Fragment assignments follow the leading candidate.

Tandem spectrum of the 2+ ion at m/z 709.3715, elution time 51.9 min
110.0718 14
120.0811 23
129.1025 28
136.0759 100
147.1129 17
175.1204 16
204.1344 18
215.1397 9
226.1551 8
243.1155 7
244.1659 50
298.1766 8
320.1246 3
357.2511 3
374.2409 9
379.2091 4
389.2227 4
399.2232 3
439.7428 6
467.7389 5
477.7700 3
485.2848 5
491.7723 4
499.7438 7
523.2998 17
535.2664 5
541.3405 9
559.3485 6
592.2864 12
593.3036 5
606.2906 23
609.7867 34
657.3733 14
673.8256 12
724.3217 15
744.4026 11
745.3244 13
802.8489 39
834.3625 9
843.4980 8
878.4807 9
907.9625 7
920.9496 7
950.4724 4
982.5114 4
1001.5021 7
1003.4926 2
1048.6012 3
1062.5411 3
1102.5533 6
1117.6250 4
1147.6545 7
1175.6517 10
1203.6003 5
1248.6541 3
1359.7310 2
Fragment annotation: y1-18 (129.1025), y1 (147.1129), y2 (204.1344), b2 (215.1397), b3-18 (298.1766), y4 (374.2409), b4-18 (399.2232), y11-18(2+) (593.3036), y6 (657.3733), y7 (744.4026), y9 (1001.5021), y10 (1102.5533), y11 (1203.6003)
Plausible peptides:
  LTTTEQSPWGLGK (high, 99%)
Formula: C63H100N16O21 | Bonds covered: 8 of 12

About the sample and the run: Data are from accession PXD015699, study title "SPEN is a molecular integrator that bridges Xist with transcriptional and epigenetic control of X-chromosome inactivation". Sample source (organism): Mus musculus. Sample details: material: nuclear extract; extract: GFP-trap immunoprecipitate. The peptides result from digestion with trypsin. Acquisition: HCD on Q Exactive HF-X.